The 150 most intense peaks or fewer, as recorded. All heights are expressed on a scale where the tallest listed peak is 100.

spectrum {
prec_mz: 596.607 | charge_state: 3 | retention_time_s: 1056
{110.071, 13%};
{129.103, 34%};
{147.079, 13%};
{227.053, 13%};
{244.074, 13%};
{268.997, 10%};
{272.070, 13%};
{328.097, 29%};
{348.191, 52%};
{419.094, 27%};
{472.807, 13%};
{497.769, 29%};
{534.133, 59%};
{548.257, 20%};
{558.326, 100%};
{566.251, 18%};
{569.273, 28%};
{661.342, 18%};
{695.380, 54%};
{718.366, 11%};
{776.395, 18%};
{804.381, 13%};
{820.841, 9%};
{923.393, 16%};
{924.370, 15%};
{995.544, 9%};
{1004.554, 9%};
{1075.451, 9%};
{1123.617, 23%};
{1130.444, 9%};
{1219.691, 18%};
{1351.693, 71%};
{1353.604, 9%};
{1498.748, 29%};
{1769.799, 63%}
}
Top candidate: EC[Carbamidomethyl]M[Oxidation]DLEGNKHPINSK [90%]
Modified residues: carbamidomethylation on C2 and oxidation on M3
Elemental formula: C72H118N22O27S2
Explained intensity: 51%
Bonds covered: 6 of 14
Taxon: Pongo pygmaeus
Annotation:
ion	m/z
y3	348.191
y5	558.326
y6	695.380
y9 2+	497.769
y12	1351.693
y13	1498.748
y1-H2O	129.103
b2-H2O	272.070
b4-H2O	534.133
imm(H)	110.071

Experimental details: Species listed for the study: Pan troglodytes and Pongo pygmaeus. Recorded for this sample: material: sperm cells. Peptides were produced with trypsin as the protease. The measurements were made on Orbitrap Fusion.